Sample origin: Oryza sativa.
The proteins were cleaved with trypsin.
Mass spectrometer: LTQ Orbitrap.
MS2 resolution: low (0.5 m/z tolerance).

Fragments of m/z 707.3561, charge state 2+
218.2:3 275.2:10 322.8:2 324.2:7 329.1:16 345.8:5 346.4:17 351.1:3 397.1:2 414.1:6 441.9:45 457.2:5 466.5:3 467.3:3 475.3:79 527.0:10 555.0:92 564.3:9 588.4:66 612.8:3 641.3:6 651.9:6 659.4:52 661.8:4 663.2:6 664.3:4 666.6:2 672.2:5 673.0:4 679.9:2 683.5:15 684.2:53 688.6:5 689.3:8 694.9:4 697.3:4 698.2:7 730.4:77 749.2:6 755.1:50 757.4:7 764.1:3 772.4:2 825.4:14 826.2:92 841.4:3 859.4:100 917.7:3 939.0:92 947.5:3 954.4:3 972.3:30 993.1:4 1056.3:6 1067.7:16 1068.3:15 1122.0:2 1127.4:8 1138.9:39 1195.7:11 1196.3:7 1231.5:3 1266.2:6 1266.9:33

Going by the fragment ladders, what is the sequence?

The precursor m/z of 707.3561 at charge 2+ translates to a neutral mass of 1412.698 Da.

Series: y; read from: C-terminus; start: water plus a proton (19.018):
y2 218.2: +199.2 = a gap that fits A + K/Q (order open)
y3 275.2: +57.0 = G
y4 346.4: +71.2 = A
y5 475.3: +128.9 = E
y6 588.4: +113.1 = L/I
y7 659.4: +71.0 = A
y8 730.4: +71.0 = A
y9 859.4: +129.0 = E
y10 972.3: +112.9 = L/I
Difference between MH+ and the last y ion: 441.4 = a gap, left open

b ladder, read from the N-terminal end, beginning with a proton (1.007):
b 329.1: +328.1 = a gap, left open
b 441.9: +112.8 = L/I
b 555.0: +113.1 = L/I
b 684.2: +129.2 = E
b 755.1: +70.9 = A
b 826.2: +71.1 = A
b 1068.3: +242.1 = a gap that fits E + L/I, or K/Q + N (order open)
b 1196.3: +128.0 = a gap that fits K/Q, or A + G (order open)
Final b -> MH+ less water: 199.4 = a gap that fits A + K/Q (order open)

Partial sequence: <gap 328.1>LLEAALEAG<gap 199.2>. Any L could be I.

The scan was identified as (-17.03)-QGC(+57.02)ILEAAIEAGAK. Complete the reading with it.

328.1 Da is (-17.03)-QGC(+57.02), whose residues add up to 328.084.
199.2 Da is AK, whose residues add up to 199.132.
The whole peptide comes to 1412.697 Da, against 1412.698 measured.

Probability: 99%
Assigned peaks: 218.2 [y2+ +AK], 275.2 [y3+ +G], 346.4 [y4+ +A], 475.3 [y5+ +E], 588.4 [y6+ +I], 659.4 [y7+ +A], 730.4 [y8+ +A], 859.4 [y9+ +E], 972.3 [y10+ +L], 651.9 [y13++ +GC(+57.02)I], 329.1 [b3+ +(-17.03)-QGC(+57.02)], 441.9 [b4+ +I], 555.0 [b5+ +L], 684.2 [b6+ +E], 755.1 [b7+ +A], 826.2 [b8+ +A], 1068.3 [b10+ +IE], 1196.3 [b12+ +AG], 457.2 [y5-H2O+], 641.3 [y7-H2O+], 841.4 [y9-H2O+], 954.4 [y10-H2O+], 1067.7 [y11-H2O+], 414.1 [a4+], 527.0 [a5+]